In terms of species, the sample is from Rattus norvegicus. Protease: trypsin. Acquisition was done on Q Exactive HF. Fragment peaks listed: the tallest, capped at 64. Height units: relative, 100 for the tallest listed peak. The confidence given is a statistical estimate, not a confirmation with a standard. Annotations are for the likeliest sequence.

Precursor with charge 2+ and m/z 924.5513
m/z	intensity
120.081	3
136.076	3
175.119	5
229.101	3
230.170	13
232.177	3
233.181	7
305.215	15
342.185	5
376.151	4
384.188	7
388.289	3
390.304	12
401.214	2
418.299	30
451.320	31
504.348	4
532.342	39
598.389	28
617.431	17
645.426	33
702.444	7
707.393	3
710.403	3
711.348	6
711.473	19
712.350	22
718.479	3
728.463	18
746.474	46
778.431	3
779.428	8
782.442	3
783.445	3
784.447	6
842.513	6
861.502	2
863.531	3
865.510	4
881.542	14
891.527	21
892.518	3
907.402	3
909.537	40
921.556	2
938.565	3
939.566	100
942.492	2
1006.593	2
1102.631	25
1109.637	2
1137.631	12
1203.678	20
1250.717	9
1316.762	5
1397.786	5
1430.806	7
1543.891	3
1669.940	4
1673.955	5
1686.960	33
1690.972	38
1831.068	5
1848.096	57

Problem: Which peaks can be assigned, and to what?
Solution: 451.320 y1, 598.389 y2, 711.473 y3, 842.513 y4, 939.566 y5, 1102.631 y6, 1203.678 y7, 1316.762 y8, 1430.806 y9, 418.299 b1, 532.342 b2, 645.426 b3, 746.474 b4, 909.537 b5, 1006.593 b6, 1137.631 b7, 1250.717 b8, 1397.786 b9, 707.393 y9-17^2, 728.463 b4-18, 891.527 b5-18, 892.518 b5-17, 390.304 a1, 504.348 a2, 617.431 a3, 718.479 a4, 881.542 a5, 1109.637 a7, 1848.096 parent, 229.101 PM internal, 342.185 PML internal, 120.081 Imm-F, 136.076 Imm-Y, 305.215 intact tag

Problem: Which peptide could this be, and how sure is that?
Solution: [TMTpro]-LNITYPMLFK[TMTpro]
Probability: 0.99

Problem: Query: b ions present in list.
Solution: b1, b2, b3, b4, b5, b6, b7, b8 and b9.

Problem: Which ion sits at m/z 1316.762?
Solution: m/z 1316.762 is labelled y8, which refers to the last 8 residues (ITYPMLFK), charge 1+.